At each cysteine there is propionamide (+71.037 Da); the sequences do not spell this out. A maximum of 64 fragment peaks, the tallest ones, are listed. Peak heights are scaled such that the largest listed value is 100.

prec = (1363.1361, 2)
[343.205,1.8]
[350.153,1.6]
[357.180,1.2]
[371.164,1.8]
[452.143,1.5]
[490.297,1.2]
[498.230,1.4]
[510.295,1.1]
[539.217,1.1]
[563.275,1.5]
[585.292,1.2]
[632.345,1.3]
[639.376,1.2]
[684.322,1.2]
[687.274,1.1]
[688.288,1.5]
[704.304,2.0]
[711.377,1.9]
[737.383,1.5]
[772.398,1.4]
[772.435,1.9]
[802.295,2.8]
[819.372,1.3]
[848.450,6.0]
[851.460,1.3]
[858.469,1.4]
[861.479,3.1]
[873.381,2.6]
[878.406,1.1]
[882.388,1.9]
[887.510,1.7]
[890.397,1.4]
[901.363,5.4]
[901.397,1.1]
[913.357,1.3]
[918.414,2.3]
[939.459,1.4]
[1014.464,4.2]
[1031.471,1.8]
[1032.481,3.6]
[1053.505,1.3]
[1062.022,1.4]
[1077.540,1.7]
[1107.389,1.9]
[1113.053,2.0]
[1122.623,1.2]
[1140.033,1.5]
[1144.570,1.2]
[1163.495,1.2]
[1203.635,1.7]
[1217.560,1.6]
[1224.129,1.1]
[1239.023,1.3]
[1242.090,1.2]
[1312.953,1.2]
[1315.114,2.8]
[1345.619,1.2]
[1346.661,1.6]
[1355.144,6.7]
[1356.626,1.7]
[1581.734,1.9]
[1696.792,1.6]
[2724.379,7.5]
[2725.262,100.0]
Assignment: QNQDAFDVIITDSSDPMGPAESLFK
Confidence: high
Elemental formula: C118H181N29O43S
Error: -0.5 ppm
Intensity explained: 59%
Backbone bonds with an ion: 6 of 24
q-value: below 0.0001
Organism: Homo sapiens
Measured neutral mass: 2724.258 Da
Stretches of unproven order: Q1-N2, D4-F6, D7-I9, T11-M17, G18-K25
Peak assignments:
371.164: b3
539.217: b5-H2O
687.274: b6-NH3
704.304: b6
802.295: b7-NH3
848.450: y8
901.363: b8-NH3
1014.464: b9-NH3
1031.471: b9
1144.570: b10
1242.090: y23++
1581.734: y15
2725.262: p

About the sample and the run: This one is from Homo sapiens. Conditions of this sample: material: cerebral cortex; clinical group: Alzheimer disease; extract: sarkosyl-insoluble fraction. Proteolysis: trypsin. Analysis was carried out on timsTOF Pro.